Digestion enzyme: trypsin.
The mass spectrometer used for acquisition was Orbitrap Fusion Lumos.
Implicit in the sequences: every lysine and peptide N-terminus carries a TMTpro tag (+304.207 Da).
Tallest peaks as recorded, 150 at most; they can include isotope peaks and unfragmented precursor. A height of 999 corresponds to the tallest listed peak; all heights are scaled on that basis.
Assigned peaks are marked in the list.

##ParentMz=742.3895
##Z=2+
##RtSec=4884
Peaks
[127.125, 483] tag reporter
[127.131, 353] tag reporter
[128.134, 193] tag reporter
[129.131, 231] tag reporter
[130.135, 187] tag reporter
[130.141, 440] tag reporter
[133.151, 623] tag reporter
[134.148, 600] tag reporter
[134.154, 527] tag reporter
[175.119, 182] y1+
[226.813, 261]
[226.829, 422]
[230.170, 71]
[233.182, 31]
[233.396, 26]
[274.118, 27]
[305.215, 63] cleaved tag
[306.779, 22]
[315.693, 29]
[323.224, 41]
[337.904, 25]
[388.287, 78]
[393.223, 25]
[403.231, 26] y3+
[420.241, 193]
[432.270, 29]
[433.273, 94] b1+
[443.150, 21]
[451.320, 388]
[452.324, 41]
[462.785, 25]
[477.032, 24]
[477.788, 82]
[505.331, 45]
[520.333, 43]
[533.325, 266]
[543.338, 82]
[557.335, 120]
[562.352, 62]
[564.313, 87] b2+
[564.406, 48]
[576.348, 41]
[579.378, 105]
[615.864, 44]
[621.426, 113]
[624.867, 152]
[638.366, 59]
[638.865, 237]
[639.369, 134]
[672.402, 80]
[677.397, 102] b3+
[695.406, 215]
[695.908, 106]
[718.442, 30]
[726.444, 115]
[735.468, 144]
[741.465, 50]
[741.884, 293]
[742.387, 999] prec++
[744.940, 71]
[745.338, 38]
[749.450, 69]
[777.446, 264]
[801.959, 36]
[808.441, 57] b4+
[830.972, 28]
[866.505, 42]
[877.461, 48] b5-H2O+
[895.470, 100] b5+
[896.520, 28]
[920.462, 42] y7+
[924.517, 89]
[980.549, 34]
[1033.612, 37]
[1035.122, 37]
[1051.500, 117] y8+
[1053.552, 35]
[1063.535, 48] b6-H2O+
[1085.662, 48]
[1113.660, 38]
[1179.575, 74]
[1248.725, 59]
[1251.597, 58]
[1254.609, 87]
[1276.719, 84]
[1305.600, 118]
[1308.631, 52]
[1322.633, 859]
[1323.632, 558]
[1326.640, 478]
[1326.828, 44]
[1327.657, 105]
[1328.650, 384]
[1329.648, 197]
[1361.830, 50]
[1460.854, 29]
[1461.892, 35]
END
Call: QMLMSWVER (confidence 0.90)
Precursor mass error: -0.2 ppm
Share of listed intensity explained: 39%
Cleavages seen: 7 of 8
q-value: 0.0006
Measured neutral mass: 1482.764 Da
Order not fixed by the main ion series: V7-E8